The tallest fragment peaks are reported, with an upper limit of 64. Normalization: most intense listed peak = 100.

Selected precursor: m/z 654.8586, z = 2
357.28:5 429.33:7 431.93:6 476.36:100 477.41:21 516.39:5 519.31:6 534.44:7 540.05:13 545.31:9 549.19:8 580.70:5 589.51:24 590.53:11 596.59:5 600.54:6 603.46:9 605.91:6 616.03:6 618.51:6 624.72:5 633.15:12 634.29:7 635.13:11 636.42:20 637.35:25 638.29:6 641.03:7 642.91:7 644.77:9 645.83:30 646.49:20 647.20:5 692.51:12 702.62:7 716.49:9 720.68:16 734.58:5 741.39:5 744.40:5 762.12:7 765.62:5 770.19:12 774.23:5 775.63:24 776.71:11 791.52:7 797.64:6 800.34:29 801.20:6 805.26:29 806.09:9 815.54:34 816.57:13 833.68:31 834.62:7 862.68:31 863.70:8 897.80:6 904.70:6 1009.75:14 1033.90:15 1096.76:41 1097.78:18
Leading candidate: LVSFSWIPGFR (firm, 99%)
Modified residues: none
Molecular formula: C65H93N15O14
Theoretical neutral mass: 1307.7026 Da
Precursor error: +0.0 ppm
Neutral mass: 1307.703 Da
Stretches of unproven order: L1-V2, P8-R11
Ion assignments: 476.36 is y4, 589.51 is y5, 775.63 is y6, 862.68 is y7, 431.93 is y7^2, 1009.75 is y8, 1096.76 is y9, 534.44 is b5, 720.68 is b6, 833.68 is b7, 516.39 is b5-18, 702.62 is b6-18, 815.54 is b7-18, 477.41 is y4 iso1, 590.53 is y5 iso1, 776.71 is y6 iso1, 816.57 is b7-18 iso1, 834.62 is b7 iso1, 863.70 is y7 iso1, 1097.78 is y9 iso1

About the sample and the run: Sample: Selaginella moellendorffii. Recorded for this sample: run type: fraction series; material: green tissue; extract: native protein extract, size exclusion chromatography; fraction: SEC fraction 04. The enzyme used for digestion was trypsin. The instrument used was Orbitrap Fusion Lumos. Fragments were measured at unit resolution, so match them within 0.5 m/z.